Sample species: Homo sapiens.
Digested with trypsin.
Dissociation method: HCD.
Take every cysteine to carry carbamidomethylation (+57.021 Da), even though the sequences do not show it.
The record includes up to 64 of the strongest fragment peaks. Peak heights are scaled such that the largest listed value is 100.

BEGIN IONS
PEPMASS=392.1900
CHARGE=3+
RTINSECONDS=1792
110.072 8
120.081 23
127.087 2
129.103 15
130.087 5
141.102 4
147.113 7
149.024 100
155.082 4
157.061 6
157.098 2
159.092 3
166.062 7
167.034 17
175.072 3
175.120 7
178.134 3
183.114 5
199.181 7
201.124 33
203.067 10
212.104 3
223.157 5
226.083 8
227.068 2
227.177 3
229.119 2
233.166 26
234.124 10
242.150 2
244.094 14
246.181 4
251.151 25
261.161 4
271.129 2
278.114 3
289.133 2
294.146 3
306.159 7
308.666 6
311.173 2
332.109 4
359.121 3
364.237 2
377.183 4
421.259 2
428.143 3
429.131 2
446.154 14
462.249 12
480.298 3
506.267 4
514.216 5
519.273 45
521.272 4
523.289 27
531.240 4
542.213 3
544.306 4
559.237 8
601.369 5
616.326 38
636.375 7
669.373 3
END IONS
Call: SDENIPGGVMR
Probability correct: 0.99
Modifications: none | Calculated mass: 1173.5448 Da | Mass error: +2.8 ppm | Intensity explained: 29% | Bond coverage: 8 of 10 | Neutral mass: 1173.548 Da
Matched peaks: 175.072 a2, 175.120 y1, 203.067 b2, 212.104 int PGG, 289.133 y2-NH3, 306.159 y2, 308.666 y6 2+, 311.173 int PGGV, 332.109 b3, 359.121 int DEN, 428.143 b4-H2O, 429.131 b4-NH3, 446.154 b4, 462.249 y4, 519.273 y5, 531.240 a5, 542.213 b5-NH3, 559.237 b5, 616.326 y6